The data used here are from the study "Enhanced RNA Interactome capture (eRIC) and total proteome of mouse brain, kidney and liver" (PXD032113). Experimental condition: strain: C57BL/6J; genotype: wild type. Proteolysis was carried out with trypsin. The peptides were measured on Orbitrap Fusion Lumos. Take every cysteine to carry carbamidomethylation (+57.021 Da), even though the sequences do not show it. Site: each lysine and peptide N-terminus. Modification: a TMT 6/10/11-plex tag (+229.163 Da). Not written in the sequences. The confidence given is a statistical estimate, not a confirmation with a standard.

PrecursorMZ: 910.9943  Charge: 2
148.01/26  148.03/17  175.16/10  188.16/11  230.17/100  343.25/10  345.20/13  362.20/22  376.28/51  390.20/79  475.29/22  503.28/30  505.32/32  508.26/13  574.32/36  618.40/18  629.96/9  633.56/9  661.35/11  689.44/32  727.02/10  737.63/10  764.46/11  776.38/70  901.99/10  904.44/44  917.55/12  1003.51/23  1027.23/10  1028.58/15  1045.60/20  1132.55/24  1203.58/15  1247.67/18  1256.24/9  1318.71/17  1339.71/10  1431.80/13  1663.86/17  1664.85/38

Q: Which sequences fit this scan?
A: CIASN[+0.9840]QVEALEK
Reliability: 99%

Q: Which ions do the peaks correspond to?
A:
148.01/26 [n/a]  148.03/17 [n/a]  175.16/10 [n/a]  188.16/11 [n/a]  230.17/100 [cleaved tag]  343.25/10 [n/a]  345.20/13 [n/a]  362.20/22 [a1]  376.28/51 [y1]  390.20/79 [b1]  475.29/22 [a2]  503.28/30 [b2]  505.32/32 [y2]  508.26/13 [n/a]  574.32/36 [b3]  618.40/18 [y3]  629.96/9 [n/a]  633.56/9 [n/a]  661.35/11 [b4]  689.44/32 [y4]  727.02/10 [n/a]  737.63/10 [n/a]  764.46/11 [n/a]  776.38/70 [b5]  901.99/10 [precursor-H2O²⁺]  904.44/44 [b6]  917.55/12 [y6]  1003.51/23 [b7]  1027.23/10 [n/a]  1028.58/15 [y7-NH3]  1045.60/20 [y7]  1132.55/24 [b8]  1203.58/15 [b9]  1247.67/18 [y9]  1256.24/9 [n/a]  1318.71/17 [y10]  1339.71/10 [n/a]  1431.80/13 [y11]  1663.86/17 [n/a]  1664.85/38 [n/a]